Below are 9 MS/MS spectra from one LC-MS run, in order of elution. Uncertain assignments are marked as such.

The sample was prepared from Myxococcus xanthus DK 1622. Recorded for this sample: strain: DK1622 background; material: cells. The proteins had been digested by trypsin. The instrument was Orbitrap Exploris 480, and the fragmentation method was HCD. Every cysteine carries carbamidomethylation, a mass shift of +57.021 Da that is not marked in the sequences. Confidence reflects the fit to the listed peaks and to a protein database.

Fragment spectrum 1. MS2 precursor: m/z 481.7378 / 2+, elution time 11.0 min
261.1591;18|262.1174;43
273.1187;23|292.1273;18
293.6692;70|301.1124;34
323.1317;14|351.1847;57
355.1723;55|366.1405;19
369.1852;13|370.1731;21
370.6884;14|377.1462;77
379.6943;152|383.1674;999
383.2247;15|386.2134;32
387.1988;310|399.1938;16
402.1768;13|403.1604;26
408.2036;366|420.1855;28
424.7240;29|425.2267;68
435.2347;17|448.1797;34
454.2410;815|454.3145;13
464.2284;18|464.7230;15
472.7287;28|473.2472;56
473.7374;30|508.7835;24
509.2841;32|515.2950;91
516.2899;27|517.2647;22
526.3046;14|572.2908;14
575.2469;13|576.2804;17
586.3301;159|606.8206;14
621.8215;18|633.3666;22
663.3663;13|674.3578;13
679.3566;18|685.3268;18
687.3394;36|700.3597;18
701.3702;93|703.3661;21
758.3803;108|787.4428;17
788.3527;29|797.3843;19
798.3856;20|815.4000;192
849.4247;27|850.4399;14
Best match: FGGDAKPDR [0.99]
Chemical formula: C41H63N13O14
Precursor error: -0.7 ppm
Explained intensity: 41%
Bonds covered: 7 of 8
From protein: DUF676 domain-containing protein (MXAN_6207, Q1CZ35)
Peak labels:
261.1591;18 [?]|262.1174;43 [b3]
273.1187;23 [y2-NH3]|292.1273;18 [?]
293.6692;70 [y5^2+]|301.1124;34 [GGDA internal]
323.1317;14 [?]|351.1847;57 [y6^2+]
355.1723;55 [?]|366.1405;19 [?]
369.1852;13 [y3-H2O]|370.1731;21 [y3-NH3]
370.6884;14 [y7-H2O^2+]|377.1462;77 [b4]
379.6943;152 [y7^2+]|383.1674;999 [?]
383.2247;15 [?]|386.2134;32 [?]
387.1988;310 [y3]|399.1938;16 [y8-H2O^2+]
402.1768;13 [?]|403.1604;26 [?]
408.2036;366 [y8^2+]|420.1855;28 [a5]
424.7240;29 [?]|425.2267;68 [?]
435.2347;17 [?]|448.1797;34 [b5]
454.2410;815 [?]|454.3145;13 [?]
464.2284;18 [?]|464.7230;15 [?]
472.7287;28 [precursor-H2O^2+]|473.2472;56 [?]
473.7374;30 [?]|508.7835;24 [?]
509.2841;32 [?]|515.2950;91 [y4]
516.2899;27 [?]|517.2647;22 [?]
526.3046;14 [?]|572.2908;14 [?]
575.2469;13 [?]|576.2804;17 [b6]
586.3301;159 [y5]|606.8206;14 [?]
621.8215;18 [?]|633.3666;22 [?]
663.3663;13 [?]|674.3578;13 [?]
679.3566;18 [?]|685.3268;18 [?]
687.3394;36 [?]|700.3597;18 [?]
701.3702;93 [?]|703.3661;21 [?]
758.3803;108 [y7]|787.4428;17 [?]
788.3527;29 [b8]|797.3843;19 [y8-H2O]
798.3856;20 [y8-NH3]|815.4000;192 [y8]
849.4247;27 [?]|850.4399;14 [?]

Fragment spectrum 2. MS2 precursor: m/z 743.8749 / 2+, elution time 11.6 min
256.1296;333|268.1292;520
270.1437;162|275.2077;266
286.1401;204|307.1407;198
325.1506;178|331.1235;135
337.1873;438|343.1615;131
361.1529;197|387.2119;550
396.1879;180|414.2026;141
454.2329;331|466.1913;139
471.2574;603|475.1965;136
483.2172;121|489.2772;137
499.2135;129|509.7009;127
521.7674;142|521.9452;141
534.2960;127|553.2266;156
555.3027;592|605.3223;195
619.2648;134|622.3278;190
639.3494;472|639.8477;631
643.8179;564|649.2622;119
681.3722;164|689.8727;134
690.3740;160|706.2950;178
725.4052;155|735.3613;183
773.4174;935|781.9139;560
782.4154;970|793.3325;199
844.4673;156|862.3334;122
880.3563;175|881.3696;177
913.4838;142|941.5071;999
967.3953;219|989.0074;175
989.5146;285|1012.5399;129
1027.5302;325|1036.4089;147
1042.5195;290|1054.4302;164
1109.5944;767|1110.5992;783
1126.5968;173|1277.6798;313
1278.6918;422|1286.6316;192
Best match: TVCVNSTHVATAAR [0.90]
Chemical formula: C60H103N21O21S
Precursor error: -0.4 ppm
Explained intensity: 11%
Bonds covered: 6 of 13
From protein: Deoxyribose-phosphate aldolase (deoC, Q1D0G6)
Peak labels:
256.1296;333 [?]|268.1292;520 [?]
270.1437;162 [?]|275.2077;266 [?]
286.1401;204 [?]|307.1407;198 [?]
325.1506;178 [?]|331.1235;135 [?]
337.1873;438 [?]|343.1615;131 [?]
361.1529;197 [b3]|387.2119;550 [?]
396.1879;180 [?]|414.2026;141 [?]
454.2329;331 [?]|466.1913;139 [?]
471.2574;603 [?]|475.1965;136 [?]
483.2172;121 [?]|489.2772;137 [y5]
499.2135;129 [?]|509.7009;127 [?]
521.7674;142 [?]|521.9452;141 [?]
534.2960;127 [?]|553.2266;156 [?]
555.3027;592 [?]|605.3223;195 [?]
619.2648;134 [?]|622.3278;190 [?]
639.3494;472 [?]|639.8477;631 [?]
643.8179;564 [y12^2+]|649.2622;119 [?]
681.3722;164 [?]|689.8727;134 [?]
690.3740;160 [?]|706.2950;178 [?]
725.4052;155 [y7]|735.3613;183 [precursor-NH3^2+]
773.4174;935 [?]|781.9139;560 [?]
782.4154;970 [?]|793.3325;199 [?]
844.4673;156 [?]|862.3334;122 [?]
880.3563;175 [?]|881.3696;177 [?]
913.4838;142 [y9]|941.5071;999 [?]
967.3953;219 [?]|989.0074;175 [?]
989.5146;285 [?]|1012.5399;129 [?]
1027.5302;325 [y10]|1036.4089;147 [?]
1042.5195;290 [?]|1054.4302;164 [?]
1109.5944;767 [?]|1110.5992;783 [?]
1126.5968;173 [y11]|1277.6798;313 [?]
1278.6918;422 [?]|1286.6316;192 [y12]

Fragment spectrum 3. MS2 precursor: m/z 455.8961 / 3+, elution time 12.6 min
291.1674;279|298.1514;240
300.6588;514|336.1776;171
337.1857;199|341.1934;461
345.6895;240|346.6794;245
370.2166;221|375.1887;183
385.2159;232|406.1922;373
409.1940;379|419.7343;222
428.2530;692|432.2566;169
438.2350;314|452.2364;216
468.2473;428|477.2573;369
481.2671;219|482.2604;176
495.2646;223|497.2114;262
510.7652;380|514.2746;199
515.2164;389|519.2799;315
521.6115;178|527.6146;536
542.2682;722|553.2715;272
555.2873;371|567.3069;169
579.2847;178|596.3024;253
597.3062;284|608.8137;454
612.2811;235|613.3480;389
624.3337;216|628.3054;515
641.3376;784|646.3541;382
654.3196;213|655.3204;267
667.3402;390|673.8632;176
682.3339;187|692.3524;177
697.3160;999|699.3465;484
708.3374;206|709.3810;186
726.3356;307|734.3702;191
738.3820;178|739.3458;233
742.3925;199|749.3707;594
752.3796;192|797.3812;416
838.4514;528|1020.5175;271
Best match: AGRDDLAAQYASK [0.90]
Chemical formula: C57H92N18O21
Precursor error: -1.4 ppm
Explained intensity: 16%
Bonds covered: 5 of 12
From protein: PspA/IM30 family protein (MXAN_5703, Q1D0I2)
Peak labels:
291.1674;279 [?]|298.1514;240 [?]
300.6588;514 [?]|336.1776;171 [?]
337.1857;199 [?]|341.1934;461 [?]
345.6895;240 [?]|346.6794;245 [?]
370.2166;221 [?]|375.1887;183 [?]
385.2159;232 [?]|406.1922;373 [?]
409.1940;379 [?]|419.7343;222 [?]
428.2530;692 [?]|432.2566;169 [?]
438.2350;314 [?]|452.2364;216 [?]
468.2473;428 [y4]|477.2573;369 [?]
481.2671;219 [?]|482.2604;176 [?]
495.2646;223 [?]|497.2114;262 [b5-H2O]
510.7652;380 [?]|514.2746;199 [?]
515.2164;389 [b5]|519.2799;315 [?]
521.6115;178 [?]|527.6146;536 [?]
542.2682;722 [?]|553.2715;272 [?]
555.2873;371 [?]|567.3069;169 [?]
579.2847;178 [y5-NH3]|596.3024;253 [y5]
597.3062;284 [?]|608.8137;454 [?]
612.2811;235 [?]|613.3480;389 [?]
624.3337;216 [?]|628.3054;515 [b6]
641.3376;784 [?]|646.3541;382 [?]
654.3196;213 [?]|655.3204;267 [?]
667.3402;390 [y6]|673.8632;176 [?]
682.3339;187 [?]|692.3524;177 [?]
697.3160;999 [?]|699.3465;484 [b7]
708.3374;206 [?]|709.3810;186 [?]
726.3356;307 [?]|734.3702;191 [?]
738.3820;178 [y7]|739.3458;233 [?]
742.3925;199 [?]|749.3707;594 [?]
752.3796;192 [b8-H2O]|797.3812;416 [?]
838.4514;528 [?]|1020.5175;271 [?]

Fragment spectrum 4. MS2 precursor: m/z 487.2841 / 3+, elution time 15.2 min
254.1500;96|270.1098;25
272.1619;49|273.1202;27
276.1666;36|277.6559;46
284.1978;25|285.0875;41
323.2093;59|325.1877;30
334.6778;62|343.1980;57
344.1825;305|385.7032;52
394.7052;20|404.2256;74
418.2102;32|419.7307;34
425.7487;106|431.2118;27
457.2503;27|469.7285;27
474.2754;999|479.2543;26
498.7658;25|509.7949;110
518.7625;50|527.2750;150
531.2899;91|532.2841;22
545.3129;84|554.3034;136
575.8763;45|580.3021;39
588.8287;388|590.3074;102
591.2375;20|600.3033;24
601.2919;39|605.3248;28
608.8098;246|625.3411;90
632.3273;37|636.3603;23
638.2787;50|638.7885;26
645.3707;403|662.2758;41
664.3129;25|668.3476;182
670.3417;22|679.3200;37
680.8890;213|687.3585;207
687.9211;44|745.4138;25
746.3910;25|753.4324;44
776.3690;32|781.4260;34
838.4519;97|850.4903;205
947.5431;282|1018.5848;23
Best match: VALSAAPPKAPANRP [0.99]
Chemical formula: C65H110N20O18
Precursor error: -0.2 ppm
Explained intensity: 57%
Bonds covered: 11 of 14
From protein: histidine kinase (MXAN_0612, Q1DEP3)
Peak labels:
254.1500;96 [ALS-H2O internal]|270.1098;25 [?]
272.1619;49 [ALS internal]|273.1202;27 [?]
276.1666;36 [?]|277.6559;46 [y5^2+]
284.1978;25 [b3]|285.0875;41 [?]
323.2093;59 [PPK internal]|325.1877;30 [?]
334.6778;62 [?]|343.1980;57 [ALSA internal]
344.1825;305 [?]|385.7032;52 [?]
394.7052;20 [?]|404.2256;74 [?]
418.2102;32 [?]|419.7307;34 [?]
425.7487;106 [y8^2+]|431.2118;27 [?]
457.2503;27 [y4]|469.7285;27 [?]
474.2754;999 [y9^2+]|479.2543;26 [?]
498.7658;25 [?]|509.7949;110 [y10^2+]
518.7625;50 [?]|527.2750;150 [?]
531.2899;91 [?]|532.2841;22 [?]
545.3129;84 [y11^2+]|554.3034;136 [y5]
575.8763;45 [?]|580.3021;39 [?]
588.8287;388 [y12^2+]|590.3074;102 [?]
591.2375;20 [?]|600.3033;24 [?]
601.2919;39 [?]|605.3248;28 [?]
608.8098;246 [?]|625.3411;90 [y6]
632.3273;37 [?]|636.3603;23 [y13-H2O^2+]
638.2787;50 [?]|638.7885;26 [?]
645.3707;403 [y13^2+]|662.2758;41 [?]
664.3129;25 [?]|668.3476;182 [?]
670.3417;22 [?]|679.3200;37 [?]
680.8890;213 [y14^2+]|687.3585;207 [?]
687.9211;44 [?]|745.4138;25 [?]
746.3910;25 [?]|753.4324;44 [y7]
776.3690;32 [?]|781.4260;34 [?]
838.4519;97 [?]|850.4903;205 [y8]
947.5431;282 [y9]|1018.5848;23 [y10]

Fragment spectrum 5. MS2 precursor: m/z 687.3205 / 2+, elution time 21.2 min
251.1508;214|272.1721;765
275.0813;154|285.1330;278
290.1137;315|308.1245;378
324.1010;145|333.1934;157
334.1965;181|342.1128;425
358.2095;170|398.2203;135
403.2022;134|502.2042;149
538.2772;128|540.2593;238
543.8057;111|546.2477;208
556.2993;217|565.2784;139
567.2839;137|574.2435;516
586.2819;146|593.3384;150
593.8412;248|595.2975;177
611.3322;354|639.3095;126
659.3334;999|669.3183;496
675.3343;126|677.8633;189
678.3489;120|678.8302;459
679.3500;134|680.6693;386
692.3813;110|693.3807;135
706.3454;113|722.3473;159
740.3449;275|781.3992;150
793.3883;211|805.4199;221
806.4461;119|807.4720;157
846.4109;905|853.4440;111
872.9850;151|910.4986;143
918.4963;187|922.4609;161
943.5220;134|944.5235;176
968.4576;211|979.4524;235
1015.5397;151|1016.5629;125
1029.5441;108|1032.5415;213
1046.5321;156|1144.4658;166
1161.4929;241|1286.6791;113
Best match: VLGKDYELNCY [0.55]
Peak labels:
251.1508;214 [?]|272.1721;765 [?]
275.0813;154 [?]|285.1330;278 [?]
290.1137;315 [?]|308.1245;378 [?]
324.1010;145 [y2-H2O]|333.1934;157 [?]
334.1965;181 [?]|342.1128;425 [y2]
358.2095;170 [?]|398.2203;135 [?]
403.2022;134 [?]|502.2042;149 [?]
538.2772;128 [?]|540.2593;238 [?]
543.8057;111 [?]|546.2477;208 [?]
556.2993;217 [?]|565.2784;139 [?]
567.2839;137 [?]|574.2435;516 [?]
586.2819;146 [?]|593.3384;150 [?]
593.8412;248 [?]|595.2975;177 [?]
611.3322;354 [?]|639.3095;126 [?]
659.3334;999 [?]|669.3183;496 [?]
675.3343;126 [?]|677.8633;189 [?]
678.3489;120 [?]|678.8302;459 [?]
679.3500;134 [?]|680.6693;386 [?]
692.3813;110 [?]|693.3807;135 [?]
706.3454;113 [?]|722.3473;159 [?]
740.3449;275 [?]|781.3992;150 [?]
793.3883;211 [?]|805.4199;221 [b7]
806.4461;119 [?]|807.4720;157 [?]
846.4109;905 [?]|853.4440;111 [?]
872.9850;151 [?]|910.4986;143 [?]
918.4963;187 [b8]|922.4609;161 [?]
943.5220;134 [?]|944.5235;176 [?]
968.4576;211 [?]|979.4524;235 [?]
1015.5397;151 [?]|1016.5629;125 [?]
1029.5441;108 [?]|1032.5415;213 [b9]
1046.5321;156 [?]|1144.4658;166 [y9-NH3]
1161.4929;241 [y9]|1286.6791;113 [?]

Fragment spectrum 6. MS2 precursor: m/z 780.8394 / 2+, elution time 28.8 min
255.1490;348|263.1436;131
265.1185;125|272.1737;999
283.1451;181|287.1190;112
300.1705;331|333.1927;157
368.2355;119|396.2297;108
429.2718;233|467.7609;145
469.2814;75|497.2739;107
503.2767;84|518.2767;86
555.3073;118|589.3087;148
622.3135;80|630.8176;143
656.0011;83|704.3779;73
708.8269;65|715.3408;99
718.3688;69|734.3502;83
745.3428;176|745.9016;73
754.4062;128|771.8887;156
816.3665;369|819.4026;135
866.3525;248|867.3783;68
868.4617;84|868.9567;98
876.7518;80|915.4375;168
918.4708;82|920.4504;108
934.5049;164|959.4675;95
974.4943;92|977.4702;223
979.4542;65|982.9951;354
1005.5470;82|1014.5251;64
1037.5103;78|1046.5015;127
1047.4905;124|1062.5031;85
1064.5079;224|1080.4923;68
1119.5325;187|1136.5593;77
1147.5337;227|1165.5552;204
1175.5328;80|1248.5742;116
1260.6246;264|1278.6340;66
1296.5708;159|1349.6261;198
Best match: TYTDTIGVEYMHM [0.85]
Chemical formula: C68H101N15O23S2
Precursor error: +0.4 ppm
Explained intensity: 9%
Bonds covered: 5 of 12
From protein: oxoglutarate dehydrogenase (succinyl-transferring) (sucA, Q1CZK3)
Peak labels:
255.1490;348 [?]|263.1436;131 [?]
265.1185;125 [b2]|272.1737;999 [?]
283.1451;181 [?]|287.1190;112 [y2]
300.1705;331 [?]|333.1927;157 [?]
368.2355;119 [?]|396.2297;108 [?]
429.2718;233 [?]|467.7609;145 [?]
469.2814;75 [?]|497.2739;107 [?]
503.2767;84 [?]|518.2767;86 [?]
555.3073;118 [?]|589.3087;148 [?]
622.3135;80 [?]|630.8176;143 [?]
656.0011;83 [?]|704.3779;73 [?]
708.8269;65 [?]|715.3408;99 [?]
718.3688;69 [?]|734.3502;83 [b7-H2O]
745.3428;176 [?]|745.9016;73 [?]
754.4062;128 [?]|771.8887;156 [?]
816.3665;369 [?]|819.4026;135 [?]
866.3525;248 [y7]|867.3783;68 [?]
868.4617;84 [?]|868.9567;98 [?]
876.7518;80 [?]|915.4375;168 [?]
918.4708;82 [?]|920.4504;108 [?]
934.5049;164 [?]|959.4675;95 [?]
974.4943;92 [?]|977.4702;223 [?]
979.4542;65 [y8]|982.9951;354 [?]
1005.5470;82 [?]|1014.5251;64 [?]
1037.5103;78 [?]|1046.5015;127 [?]
1047.4905;124 [?]|1062.5031;85 [?]
1064.5079;224 [?]|1080.4923;68 [y9]
1119.5325;187 [?]|1136.5593;77 [?]
1147.5337;227 [?]|1165.5552;204 [?]
1175.5328;80 [?]|1248.5742;116 [?]
1260.6246;264 [?]|1278.6340;66 [?]
1296.5708;159 [y11]|1349.6261;198 [?]

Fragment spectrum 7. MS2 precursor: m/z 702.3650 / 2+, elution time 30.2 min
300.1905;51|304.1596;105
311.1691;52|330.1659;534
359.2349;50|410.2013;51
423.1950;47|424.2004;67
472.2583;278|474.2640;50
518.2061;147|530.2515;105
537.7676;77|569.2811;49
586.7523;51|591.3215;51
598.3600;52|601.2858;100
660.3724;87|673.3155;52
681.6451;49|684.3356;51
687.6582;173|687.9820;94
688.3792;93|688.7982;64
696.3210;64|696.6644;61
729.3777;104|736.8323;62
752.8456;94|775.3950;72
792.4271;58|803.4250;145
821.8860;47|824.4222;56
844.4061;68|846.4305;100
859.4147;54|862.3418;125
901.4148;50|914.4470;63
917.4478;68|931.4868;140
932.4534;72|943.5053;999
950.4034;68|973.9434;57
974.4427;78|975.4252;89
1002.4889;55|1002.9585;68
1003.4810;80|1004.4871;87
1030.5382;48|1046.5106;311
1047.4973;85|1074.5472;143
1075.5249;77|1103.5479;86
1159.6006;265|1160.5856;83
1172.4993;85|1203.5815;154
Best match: MLLDQDTLDALR [0.90]
Chemical formula: C59H102N16O21S
Precursor error: +2.0 ppm
Explained intensity: 15%
Bonds covered: 6 of 11
From protein: Adventurous gliding motility protein AgmO (agmO, Q1D9B6)
Peak labels:
300.1905;51 [?]|304.1596;105 [?]
311.1691;52 [?]|330.1659;534 [?]
359.2349;50 [y3]|410.2013;51 [?]
423.1950;47 [?]|424.2004;67 [?]
472.2583;278 [?]|474.2640;50 [y4]
518.2061;147 [?]|530.2515;105 [?]
537.7676;77 [?]|569.2811;49 [?]
586.7523;51 [?]|591.3215;51 [?]
598.3600;52 [?]|601.2858;100 [?]
660.3724;87 [?]|673.3155;52 [?]
681.6451;49 [?]|684.3356;51 [?]
687.6582;173 [?]|687.9820;94 [?]
688.3792;93 [?]|688.7982;64 [?]
696.3210;64 [?]|696.6644;61 [?]
729.3777;104 [?]|736.8323;62 [?]
752.8456;94 [?]|775.3950;72 [?]
792.4271;58 [?]|803.4250;145 [y7]
821.8860;47 [?]|824.4222;56 [?]
844.4061;68 [?]|846.4305;100 [?]
859.4147;54 [?]|862.3418;125 [?]
901.4148;50 [?]|914.4470;63 [y8-NH3]
917.4478;68 [?]|931.4868;140 [y8]
932.4534;72 [?]|943.5053;999 [?]
950.4034;68 [?]|973.9434;57 [?]
974.4427;78 [?]|975.4252;89 [?]
1002.4889;55 [?]|1002.9585;68 [?]
1003.4810;80 [?]|1004.4871;87 [?]
1030.5382;48 [?]|1046.5106;311 [y9]
1047.4973;85 [?]|1074.5472;143 [?]
1075.5249;77 [?]|1103.5479;86 [?]
1159.6006;265 [y10]|1160.5856;83 [?]
1172.4993;85 [?]|1203.5815;154 [?]

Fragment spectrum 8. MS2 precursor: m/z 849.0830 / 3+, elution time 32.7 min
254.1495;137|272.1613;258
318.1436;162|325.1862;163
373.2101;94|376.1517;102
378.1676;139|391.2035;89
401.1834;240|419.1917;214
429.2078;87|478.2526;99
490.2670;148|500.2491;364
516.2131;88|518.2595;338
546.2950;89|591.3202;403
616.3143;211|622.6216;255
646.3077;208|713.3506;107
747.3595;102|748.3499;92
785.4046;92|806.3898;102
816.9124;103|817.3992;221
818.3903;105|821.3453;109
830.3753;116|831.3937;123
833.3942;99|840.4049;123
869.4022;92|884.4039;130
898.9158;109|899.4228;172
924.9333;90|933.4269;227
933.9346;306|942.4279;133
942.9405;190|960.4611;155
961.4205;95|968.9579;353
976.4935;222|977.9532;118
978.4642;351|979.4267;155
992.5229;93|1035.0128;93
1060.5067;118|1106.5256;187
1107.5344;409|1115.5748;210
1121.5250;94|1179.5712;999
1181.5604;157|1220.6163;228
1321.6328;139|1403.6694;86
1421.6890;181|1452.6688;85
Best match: VATACLMTKPGGFSPDYSALSTASL [0.90]
Chemical formula: C111H177N27O37S2
Precursor error: +1.2 ppm
Explained intensity: 42%
Bonds covered: 10 of 24
From protein: Phosphoribosyl transferase domain protein (MXAN_1075, Q1DDD8)
Peak labels:
254.1495;137 [b3-H2O]|272.1613;258 [b3]
318.1436;162 [?]|325.1862;163 [b4-H2O]
373.2101;94 [y4-H2O]|376.1517;102 [PDY internal]
378.1676;139 [?]|391.2035;89 [?]
401.1834;240 [?]|419.1917;214 [?]
429.2078;87 [?]|478.2526;99 [y5]
490.2670;148 [?]|500.2491;364 [?]
516.2131;88 [?]|518.2595;338 [?]
546.2950;89 [?]|591.3202;403 [?]
616.3143;211 [b6]|622.6216;255 [?]
646.3077;208 [?]|713.3506;107 [?]
747.3595;102 [b7]|748.3499;92 [?]
785.4046;92 [?]|806.3898;102 [?]
816.9124;103 [?]|817.3992;221 [b16^2+]
818.3903;105 [?]|821.3453;109 [?]
830.3753;116 [b8-H2O]|831.3937;123 [?]
833.3942;99 [?]|840.4049;123 [y17-H2O^2+]
869.4022;92 [?]|884.4039;130 [?]
898.9158;109 [b17^2+]|899.4228;172 [b17^2+ isotope]
924.9333;90 [?]|933.4269;227 [b18-H2O^2+]
933.9346;306 [b18-NH3^2+]|942.4279;133 [b18^2+]
942.9405;190 [?]|960.4611;155 [?]
961.4205;95 [?]|968.9579;353 [b19-H2O^2+]
976.4935;222 [b9]|977.9532;118 [b19^2+]
978.4642;351 [?]|979.4267;155 [?]
992.5229;93 [?]|1035.0128;93 [?]
1060.5067;118 [?]|1106.5256;187 [y11-H2O]
1107.5344;409 [?]|1115.5748;210 [?]
1121.5250;94 [?]|1179.5712;999 [y23-NH3^2+]
1181.5604;157 [?]|1220.6163;228 [?]
1321.6328;139 [?]|1403.6694;86 [b14-H2O]
1421.6890;181 [b14]|1452.6688;85 [?]

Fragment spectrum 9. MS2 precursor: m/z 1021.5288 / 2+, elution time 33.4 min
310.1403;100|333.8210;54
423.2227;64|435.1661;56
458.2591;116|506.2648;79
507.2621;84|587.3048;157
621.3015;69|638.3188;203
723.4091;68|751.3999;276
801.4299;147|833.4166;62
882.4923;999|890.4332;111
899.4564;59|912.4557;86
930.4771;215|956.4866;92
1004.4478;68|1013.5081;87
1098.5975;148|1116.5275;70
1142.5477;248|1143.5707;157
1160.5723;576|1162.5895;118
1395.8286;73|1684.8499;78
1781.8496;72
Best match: TEKVETLETEPPDLTNIL [0.90]
Chemical formula: C89H148N20O34
Precursor error: -1.8 ppm
Explained intensity: 65%
Bonds covered: 6 of 17
From protein: Patatin-like phospholipase family protein (MXAN_4295, Q1D4F3)
Peak labels:
310.1403;100 [PPD internal]|333.8210;54 [?]
423.2227;64 [PPDL internal]|435.1661;56 [?]
458.2591;116 [b4]|506.2648;79 [?]
507.2621;84 [b9-H2O^2+]|587.3048;157 [b5]
621.3015;69 [?]|638.3188;203 [?]
723.4091;68 [?]|751.3999;276 [?]
801.4299;147 [b7]|833.4166;62 [b15-H2O^2+]
882.4923;999 [y8]|890.4332;111 [b16-H2O^2+]
899.4564;59 [b16^2+]|912.4557;86 [b8-H2O]
930.4771;215 [b8]|956.4866;92 [?]
1004.4478;68 [?]|1013.5081;87 [b9-H2O]
1098.5975;148 [?]|1116.5275;70 [?]
1142.5477;248 [b10-H2O]|1143.5707;157 [?]
1160.5723;576 [b10]|1162.5895;118 [?]
1395.8286;73 [?]|1684.8499;78 [?]
1781.8496;72 [?]